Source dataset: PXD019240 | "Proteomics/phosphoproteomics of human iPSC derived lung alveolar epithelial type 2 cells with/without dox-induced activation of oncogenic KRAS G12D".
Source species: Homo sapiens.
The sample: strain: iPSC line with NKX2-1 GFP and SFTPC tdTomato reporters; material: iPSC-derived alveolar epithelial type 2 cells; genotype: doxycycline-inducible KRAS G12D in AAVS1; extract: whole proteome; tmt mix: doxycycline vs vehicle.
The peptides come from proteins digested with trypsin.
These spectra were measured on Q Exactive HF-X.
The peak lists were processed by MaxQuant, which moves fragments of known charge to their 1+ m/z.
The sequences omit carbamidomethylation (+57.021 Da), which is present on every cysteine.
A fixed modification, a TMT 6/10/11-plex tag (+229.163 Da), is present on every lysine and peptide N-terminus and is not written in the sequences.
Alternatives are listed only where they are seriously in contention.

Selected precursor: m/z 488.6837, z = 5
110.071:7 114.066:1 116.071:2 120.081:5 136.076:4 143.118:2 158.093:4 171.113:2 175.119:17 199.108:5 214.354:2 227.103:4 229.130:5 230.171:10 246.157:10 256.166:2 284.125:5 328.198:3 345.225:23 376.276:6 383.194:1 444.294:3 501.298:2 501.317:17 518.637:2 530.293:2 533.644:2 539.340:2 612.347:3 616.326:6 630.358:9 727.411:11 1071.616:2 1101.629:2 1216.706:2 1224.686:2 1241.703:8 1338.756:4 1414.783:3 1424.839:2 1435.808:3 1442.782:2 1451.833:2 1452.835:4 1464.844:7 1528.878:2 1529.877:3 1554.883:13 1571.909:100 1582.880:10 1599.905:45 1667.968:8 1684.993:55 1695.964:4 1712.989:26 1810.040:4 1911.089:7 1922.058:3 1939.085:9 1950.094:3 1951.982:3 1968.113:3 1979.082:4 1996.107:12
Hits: {"RDDKERPPFIPEGVVAR": 0.99}
Modifications: only the fixed ones
Molecular formula: C103[13C]8H181N29[15N]2O30
Monoisotopic mass: 2438.3800 Da
Bonds covered: 11 of 16
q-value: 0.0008
Protein: GTP-binding protein 4 (GTPBP4, Q9BZE4)
Position in protein: 368-384
Taxon: Homo sapiens
Stretches of unproven order: R1-D2, K4-P8
Fragment matches:
110.071 7 unknown
114.066 1 unknown
116.071 2 unknown
120.081 5 immonium F
136.076 4 unknown
143.118 2 internal VA-CO
158.093 4 y1-NH3
171.113 2 internal VA
175.119 17 y1
199.108 5 internal PE-CO
214.354 2 unknown
227.103 4 internal PE
229.130 5 y2-NH3
230.171 10 whole tag
246.157 10 y2
256.166 2 internal GVV
284.125 5 internal PEG
328.198 3 y3-NH3
345.225 23 y3
376.276 6 unknown
383.194 1 internal PEGV
444.294 3 y4
501.298 2 b2
501.317 17 y5
518.637 2 unknown
530.293 2 unknown
533.644 2 unknown
539.340 2 unknown
612.347 3 y6-H2O
616.326 6 b3
630.358 9 y6
727.411 11 y7
1071.616 2 unknown
1101.629 2 unknown
1216.706 2 unknown
1224.686 2 unknown
1241.703 8 b6-NH3
1338.756 4 b7-NH3
1414.783 3 unknown
1424.839 2 a8
1435.808 3 b8-NH3
1442.782 2 unknown
1451.833 2 unknown
1452.835 4 b8
1464.844 7 unknown
1528.878 2 unknown
1529.877 3 unknown
1554.883 13 unknown
1571.909 100 a9
1582.880 10 b9-NH3
1599.905 45 b9
1667.968 8 unknown
1684.993 55 a10
1695.964 4 b10-NH3
1712.989 26 b10
1810.040 4 b11
1911.089 7 a12
1922.058 3 b12-NH3
1939.085 9 b12
1950.094 3 unknown
1951.982 3 unknown
1968.113 3 a13
1979.082 4 b13-NH3
1996.107 12 b13